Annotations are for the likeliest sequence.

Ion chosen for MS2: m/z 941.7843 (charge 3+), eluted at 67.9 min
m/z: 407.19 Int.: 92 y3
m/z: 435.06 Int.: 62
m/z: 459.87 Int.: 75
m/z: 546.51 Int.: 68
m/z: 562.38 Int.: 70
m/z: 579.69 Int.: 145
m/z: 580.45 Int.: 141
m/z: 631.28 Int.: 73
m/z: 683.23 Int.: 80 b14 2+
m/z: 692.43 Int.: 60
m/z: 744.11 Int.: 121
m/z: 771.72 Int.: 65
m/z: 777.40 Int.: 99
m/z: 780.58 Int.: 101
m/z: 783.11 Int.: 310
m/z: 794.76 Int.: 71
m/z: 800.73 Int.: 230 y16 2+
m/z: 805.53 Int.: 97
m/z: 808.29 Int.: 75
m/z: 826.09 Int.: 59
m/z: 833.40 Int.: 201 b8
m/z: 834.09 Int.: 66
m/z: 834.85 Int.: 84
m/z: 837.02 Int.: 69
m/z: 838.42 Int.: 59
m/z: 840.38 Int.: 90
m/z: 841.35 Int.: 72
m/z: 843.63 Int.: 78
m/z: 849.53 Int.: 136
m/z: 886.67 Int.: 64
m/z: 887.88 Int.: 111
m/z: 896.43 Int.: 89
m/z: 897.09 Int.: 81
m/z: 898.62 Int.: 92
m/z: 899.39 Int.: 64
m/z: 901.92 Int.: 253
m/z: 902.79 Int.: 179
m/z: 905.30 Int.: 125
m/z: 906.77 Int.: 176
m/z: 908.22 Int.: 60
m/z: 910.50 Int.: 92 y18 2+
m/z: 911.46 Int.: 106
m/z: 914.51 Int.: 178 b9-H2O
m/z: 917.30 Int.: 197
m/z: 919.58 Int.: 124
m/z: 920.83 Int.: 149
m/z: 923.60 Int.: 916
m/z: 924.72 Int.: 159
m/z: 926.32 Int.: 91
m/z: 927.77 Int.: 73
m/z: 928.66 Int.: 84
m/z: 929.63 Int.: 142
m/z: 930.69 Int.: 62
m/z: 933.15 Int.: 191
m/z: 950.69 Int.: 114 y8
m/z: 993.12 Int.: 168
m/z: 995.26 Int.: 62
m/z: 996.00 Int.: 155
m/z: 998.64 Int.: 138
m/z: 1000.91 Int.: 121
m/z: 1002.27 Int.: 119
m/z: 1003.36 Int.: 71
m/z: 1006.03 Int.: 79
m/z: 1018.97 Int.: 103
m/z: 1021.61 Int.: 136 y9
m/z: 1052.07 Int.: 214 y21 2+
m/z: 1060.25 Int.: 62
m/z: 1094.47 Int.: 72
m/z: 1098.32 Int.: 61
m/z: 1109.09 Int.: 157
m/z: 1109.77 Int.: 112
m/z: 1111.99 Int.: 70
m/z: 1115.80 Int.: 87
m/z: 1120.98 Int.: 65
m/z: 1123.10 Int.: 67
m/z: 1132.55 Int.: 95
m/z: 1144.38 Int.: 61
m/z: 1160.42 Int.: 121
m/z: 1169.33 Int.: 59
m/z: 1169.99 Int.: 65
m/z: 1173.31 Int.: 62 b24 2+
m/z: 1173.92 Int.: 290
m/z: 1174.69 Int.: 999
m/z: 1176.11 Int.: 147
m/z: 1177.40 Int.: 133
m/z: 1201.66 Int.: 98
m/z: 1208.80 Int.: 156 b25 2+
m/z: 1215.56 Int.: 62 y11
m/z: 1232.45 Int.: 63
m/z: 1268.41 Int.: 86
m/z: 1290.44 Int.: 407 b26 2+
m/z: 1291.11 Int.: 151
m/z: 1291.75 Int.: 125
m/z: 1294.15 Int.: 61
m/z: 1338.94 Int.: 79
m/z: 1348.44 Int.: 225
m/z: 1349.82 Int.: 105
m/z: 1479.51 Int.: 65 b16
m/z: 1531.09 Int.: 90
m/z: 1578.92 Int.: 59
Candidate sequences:
* KEGGQYGLVAAC(mmts)AAGGQGHAMIVEAYPK via the M+1 peak, probability 45%
* KEGGQYGLVAAC(mmts)AAGGQ(deam)GHAMIVEAYPK, probability 30%
* KEGGQ(deam)YGLVAAC(mmts)AAGGQGHAMIVEAYPK, probability 10%

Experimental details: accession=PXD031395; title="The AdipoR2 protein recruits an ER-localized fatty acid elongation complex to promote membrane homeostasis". Species in the dataset: Caenorhabditis elegans and Homo sapiens. The peptides come from proteins digested with trypsin. Note that fragmentation was by CID. Fragments were measured at unit resolution, so match them within 0.5 m/z.